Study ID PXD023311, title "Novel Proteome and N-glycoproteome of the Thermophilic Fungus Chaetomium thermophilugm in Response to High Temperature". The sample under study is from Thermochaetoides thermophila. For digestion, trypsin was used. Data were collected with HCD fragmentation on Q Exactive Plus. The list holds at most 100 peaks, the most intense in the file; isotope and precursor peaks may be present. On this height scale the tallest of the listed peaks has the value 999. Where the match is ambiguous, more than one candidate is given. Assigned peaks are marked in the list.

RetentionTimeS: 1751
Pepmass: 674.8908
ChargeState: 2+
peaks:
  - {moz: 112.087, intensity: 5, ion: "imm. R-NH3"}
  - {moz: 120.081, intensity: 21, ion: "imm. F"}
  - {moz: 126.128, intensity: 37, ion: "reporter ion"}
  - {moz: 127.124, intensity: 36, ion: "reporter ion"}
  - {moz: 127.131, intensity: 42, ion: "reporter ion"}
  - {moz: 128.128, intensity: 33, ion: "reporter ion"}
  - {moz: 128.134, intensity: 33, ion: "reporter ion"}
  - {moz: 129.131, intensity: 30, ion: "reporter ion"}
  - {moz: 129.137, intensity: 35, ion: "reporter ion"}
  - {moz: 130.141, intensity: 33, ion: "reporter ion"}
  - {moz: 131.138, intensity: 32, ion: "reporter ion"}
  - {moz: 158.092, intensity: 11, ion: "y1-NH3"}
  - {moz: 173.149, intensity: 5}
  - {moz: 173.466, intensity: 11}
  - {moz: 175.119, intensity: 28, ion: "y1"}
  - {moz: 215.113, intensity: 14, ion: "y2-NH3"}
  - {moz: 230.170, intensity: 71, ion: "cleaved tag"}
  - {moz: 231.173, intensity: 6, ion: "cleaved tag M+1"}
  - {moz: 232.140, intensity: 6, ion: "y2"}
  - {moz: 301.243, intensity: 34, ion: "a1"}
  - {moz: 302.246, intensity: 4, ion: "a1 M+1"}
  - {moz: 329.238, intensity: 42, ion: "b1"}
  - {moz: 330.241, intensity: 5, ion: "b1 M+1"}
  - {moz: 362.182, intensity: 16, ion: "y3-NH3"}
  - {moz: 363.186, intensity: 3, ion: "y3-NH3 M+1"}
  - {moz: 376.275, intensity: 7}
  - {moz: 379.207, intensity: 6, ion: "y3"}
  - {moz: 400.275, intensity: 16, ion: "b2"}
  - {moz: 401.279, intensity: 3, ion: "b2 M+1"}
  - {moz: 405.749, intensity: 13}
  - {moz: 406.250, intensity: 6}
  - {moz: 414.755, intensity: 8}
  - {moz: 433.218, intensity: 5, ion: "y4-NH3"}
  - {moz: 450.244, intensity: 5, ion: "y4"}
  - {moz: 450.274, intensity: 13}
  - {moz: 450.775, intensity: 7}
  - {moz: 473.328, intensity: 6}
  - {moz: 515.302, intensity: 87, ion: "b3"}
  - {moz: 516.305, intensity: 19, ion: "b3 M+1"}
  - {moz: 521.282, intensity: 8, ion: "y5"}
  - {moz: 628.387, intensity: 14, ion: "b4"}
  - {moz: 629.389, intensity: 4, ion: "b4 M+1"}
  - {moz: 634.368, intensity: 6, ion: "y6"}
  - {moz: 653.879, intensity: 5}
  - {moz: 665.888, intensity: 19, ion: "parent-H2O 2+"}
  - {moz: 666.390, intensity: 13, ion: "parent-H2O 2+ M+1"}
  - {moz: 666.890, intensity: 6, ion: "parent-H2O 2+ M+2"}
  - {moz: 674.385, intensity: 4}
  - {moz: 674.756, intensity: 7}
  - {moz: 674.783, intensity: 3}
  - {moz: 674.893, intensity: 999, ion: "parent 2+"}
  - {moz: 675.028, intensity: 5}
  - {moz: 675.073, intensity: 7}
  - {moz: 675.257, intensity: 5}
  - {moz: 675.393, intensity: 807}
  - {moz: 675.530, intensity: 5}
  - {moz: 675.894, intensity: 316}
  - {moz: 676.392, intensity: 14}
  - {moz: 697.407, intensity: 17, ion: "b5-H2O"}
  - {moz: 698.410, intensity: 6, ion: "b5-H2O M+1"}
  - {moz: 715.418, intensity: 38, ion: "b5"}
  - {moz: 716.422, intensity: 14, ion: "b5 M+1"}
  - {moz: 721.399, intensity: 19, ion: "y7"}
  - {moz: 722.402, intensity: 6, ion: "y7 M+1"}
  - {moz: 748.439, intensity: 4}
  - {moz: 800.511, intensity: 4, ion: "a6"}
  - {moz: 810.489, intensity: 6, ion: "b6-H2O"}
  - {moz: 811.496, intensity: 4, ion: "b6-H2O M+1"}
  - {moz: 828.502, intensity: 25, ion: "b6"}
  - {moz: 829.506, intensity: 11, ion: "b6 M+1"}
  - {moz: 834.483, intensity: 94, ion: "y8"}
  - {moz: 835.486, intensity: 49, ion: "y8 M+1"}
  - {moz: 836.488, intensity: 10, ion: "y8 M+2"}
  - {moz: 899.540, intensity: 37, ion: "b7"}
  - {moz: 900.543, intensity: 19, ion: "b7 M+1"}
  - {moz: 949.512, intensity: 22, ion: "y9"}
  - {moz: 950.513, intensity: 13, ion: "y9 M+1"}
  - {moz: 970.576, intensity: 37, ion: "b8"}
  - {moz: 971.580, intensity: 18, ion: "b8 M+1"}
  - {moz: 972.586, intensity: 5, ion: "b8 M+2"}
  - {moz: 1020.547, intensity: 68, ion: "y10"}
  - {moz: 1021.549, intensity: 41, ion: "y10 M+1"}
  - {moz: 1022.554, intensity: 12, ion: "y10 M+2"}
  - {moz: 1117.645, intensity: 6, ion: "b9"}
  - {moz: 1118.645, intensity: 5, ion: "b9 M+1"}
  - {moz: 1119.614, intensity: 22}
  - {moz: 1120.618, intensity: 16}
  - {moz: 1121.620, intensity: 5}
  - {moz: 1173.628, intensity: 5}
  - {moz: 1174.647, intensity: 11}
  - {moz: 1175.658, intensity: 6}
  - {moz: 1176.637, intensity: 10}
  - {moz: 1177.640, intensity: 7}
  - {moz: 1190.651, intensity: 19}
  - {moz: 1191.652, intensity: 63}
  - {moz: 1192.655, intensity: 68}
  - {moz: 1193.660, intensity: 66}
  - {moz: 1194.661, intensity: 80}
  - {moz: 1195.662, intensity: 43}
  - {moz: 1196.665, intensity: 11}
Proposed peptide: [TMT6plex]-VADLSLAAFGR
ID confidence: high, 99%
Runners-up: -
Modified residues: a TMT 6/10/11-plex tag on the N-terminus; Molecular formula: C58[13C]4H102N15[15N]O17; Theoretical neutral mass: 1347.7713 Da; Precursor mass error: -3.2 ppm; Cleavages seen: 10 of 10; From protein: Adenosylhomocysteinase (CTHT_0031560, G0S4M7); Precursor neutral mass: 1347.767 Da; Residues the ladder does not order: none